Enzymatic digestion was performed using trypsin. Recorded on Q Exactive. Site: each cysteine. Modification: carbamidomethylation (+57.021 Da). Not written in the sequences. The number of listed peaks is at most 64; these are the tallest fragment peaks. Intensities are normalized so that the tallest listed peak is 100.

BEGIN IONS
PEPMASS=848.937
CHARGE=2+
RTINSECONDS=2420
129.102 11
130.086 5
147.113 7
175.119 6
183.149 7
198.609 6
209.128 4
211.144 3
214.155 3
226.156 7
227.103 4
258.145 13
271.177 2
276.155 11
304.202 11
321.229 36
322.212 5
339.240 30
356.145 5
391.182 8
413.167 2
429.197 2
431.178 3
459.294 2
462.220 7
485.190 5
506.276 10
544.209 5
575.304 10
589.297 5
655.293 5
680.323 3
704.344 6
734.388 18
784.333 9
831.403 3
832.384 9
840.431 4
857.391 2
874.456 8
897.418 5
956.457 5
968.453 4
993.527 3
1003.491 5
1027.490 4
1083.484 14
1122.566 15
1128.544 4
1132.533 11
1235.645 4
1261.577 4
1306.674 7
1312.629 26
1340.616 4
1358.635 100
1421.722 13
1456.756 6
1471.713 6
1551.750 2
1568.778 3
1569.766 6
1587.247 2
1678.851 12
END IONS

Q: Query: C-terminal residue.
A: The residue is lysine (K).

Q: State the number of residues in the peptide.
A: The peptide is 15 residues long.

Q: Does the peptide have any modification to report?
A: The answer is no.

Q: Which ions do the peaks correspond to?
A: 147.113 (y1), 276.155 (y2), 391.182 (y3), 462.220 (y4), 575.304 (y5), 704.344 (y6), 874.456 (y8), 1003.491 (y9), 1132.533 (y10), 1261.577 (y11), 1358.635 (y12), 1471.713 (y13), 1568.778 (y14), 226.156 (b2), 339.240 (b3), 993.527 (b9), 1122.566 (b10), 1235.645 (b11), 1306.674 (b12), 1421.722 (b13), 129.102 (y1-H2O), 130.086 (y1-NH3), 258.145 (y2-H2O), 1340.616 (y12-H2O), 1551.750 (y14-NH3), 209.128 (b2-NH3), 321.229 (b3-H2O), 322.212 (b3-NH3), 840.431 (parent-NH3++), 183.149 (int PI-CO), 211.144 (int PI), 227.103 (int PE), 356.145 (int PEE), 429.197 (int EEGL), 485.190 (int PEEE), 655.293 (int PEEEGL)

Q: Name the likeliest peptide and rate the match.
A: KPIPEEEGLELADEK - 99%

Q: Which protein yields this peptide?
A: Flagellar filament outer layer protein FlaA (FUT82_03555, A0A0B7GZY4, Treponema phagedenis), residues 90 to 104.

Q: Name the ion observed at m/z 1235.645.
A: That's b11 at m/z 1235.645, in other words the first 11 residues (KPIPEEEGLEL), charge 1+.

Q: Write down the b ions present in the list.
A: b2, b3, b9, b10, b11, b12 and b13.